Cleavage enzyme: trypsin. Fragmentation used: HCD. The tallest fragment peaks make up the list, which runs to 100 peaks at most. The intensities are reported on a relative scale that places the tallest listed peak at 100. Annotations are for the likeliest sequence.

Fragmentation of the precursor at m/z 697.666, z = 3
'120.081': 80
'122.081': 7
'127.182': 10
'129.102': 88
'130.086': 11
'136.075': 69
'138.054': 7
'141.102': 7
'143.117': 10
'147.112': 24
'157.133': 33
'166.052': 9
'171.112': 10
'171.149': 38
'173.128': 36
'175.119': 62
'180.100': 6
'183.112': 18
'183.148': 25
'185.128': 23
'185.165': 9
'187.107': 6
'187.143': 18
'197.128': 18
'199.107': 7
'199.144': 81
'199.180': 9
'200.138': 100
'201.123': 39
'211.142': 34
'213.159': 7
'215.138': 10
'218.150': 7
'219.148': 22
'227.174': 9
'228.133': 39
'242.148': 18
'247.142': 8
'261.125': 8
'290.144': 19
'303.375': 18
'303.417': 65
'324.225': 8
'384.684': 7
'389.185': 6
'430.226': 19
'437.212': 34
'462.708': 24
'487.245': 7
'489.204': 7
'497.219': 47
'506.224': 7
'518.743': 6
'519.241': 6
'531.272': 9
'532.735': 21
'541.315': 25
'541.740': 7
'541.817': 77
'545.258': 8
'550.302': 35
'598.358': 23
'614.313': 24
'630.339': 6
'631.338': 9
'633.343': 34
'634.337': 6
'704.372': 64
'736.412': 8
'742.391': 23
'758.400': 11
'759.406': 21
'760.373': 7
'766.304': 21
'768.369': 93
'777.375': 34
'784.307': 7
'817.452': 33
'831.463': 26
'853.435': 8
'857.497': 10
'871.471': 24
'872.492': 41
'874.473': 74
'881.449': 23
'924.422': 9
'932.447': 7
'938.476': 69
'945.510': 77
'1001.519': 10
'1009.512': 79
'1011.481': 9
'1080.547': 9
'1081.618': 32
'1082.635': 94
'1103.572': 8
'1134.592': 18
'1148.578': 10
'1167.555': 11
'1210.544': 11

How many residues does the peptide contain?
A total of 18 residues.

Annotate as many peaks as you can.
175.119 [y1], 290.144 [y2], 437.212 [y3], 550.302 [y4], 768.369 [y6], 384.684 [y6 2+], 881.449 [y7], 938.476 [y8], 1009.512 [y9], 1080.547 [y10], 228.133 [b2], 614.313 [b5], 777.375 [b6], 389.185 [b6 2+], 924.422 [b7], 462.708 [b7 2+], 506.224 [b8 2+], 541.740 [b9 2+], 1210.544 [b11], 497.219 [b8-H2O 2+], 532.735 [b9-H2O 2+], 200.138 [a2], 242.148 [internal AGL], 120.081 [F immonium], 136.075 [Y immonium]

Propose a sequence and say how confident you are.
* NIKEEYM[Oxidation]SAAGLSMLFDR	secure, 99%

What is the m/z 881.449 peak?
The ion y7 accounts for m/z 881.449: the last 7 residues (LSMLFDR), charge 1+.

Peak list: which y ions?
y1, y2, y3, y4, y6, y7, y8, y9 and y10.

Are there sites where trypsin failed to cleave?
The sequence shows 1: after K3.